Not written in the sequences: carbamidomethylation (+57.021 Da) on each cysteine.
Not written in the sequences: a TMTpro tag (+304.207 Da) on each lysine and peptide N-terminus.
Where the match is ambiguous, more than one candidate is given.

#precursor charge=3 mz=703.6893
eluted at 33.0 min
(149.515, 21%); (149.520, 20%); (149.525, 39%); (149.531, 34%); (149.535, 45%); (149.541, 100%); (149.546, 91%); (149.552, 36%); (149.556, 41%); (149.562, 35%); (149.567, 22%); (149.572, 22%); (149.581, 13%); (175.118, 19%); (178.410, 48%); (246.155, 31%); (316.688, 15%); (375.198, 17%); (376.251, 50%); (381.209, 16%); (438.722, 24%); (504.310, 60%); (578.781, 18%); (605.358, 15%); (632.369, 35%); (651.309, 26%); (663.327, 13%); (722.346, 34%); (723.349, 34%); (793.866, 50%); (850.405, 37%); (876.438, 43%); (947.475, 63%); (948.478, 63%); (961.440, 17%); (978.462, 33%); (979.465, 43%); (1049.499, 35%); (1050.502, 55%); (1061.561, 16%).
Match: AQQEDALAQQAFEEAR
Conf.: firm
PTMs: only the fixed ones
Calculated monoisotopic mass: 2108.0459 Da
Explained intensity: 39%
Bond coverage: 13 of 15
Source protein: Core-binding factor subunit beta (CBFB, Q13951)
Observed mass: 2108.046 Da
Stretches of unproven order: E4-D5, F12-E13
Peak labels: 175.118 (y1), 246.155 (y2), 375.198 (y3), 376.251 (b1), 504.310 (b2), 632.369 (b3), 651.309 (y5), 722.346 (y6), 850.405 (y7), 876.438 (b5), 947.475 (b6), 948.478 (b6 isotope), 961.440 (y8-NH3), 978.462 (y8), 1049.499 (y9)

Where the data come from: The biological source of the sample is Homo sapiens. Sample details: strain: HCT116; material: cell lysate; extract: soluble fraction after 48-58 °C heat gradient; multiplexed treatments: water control, O-acetyl-ADP-ribose, ADP-ribose, nicotinamide, NAD, AMP (1 mM each). The protease here was trypsin. Spectra from Orbitrap Fusion Lumos, fragmentation method HCD.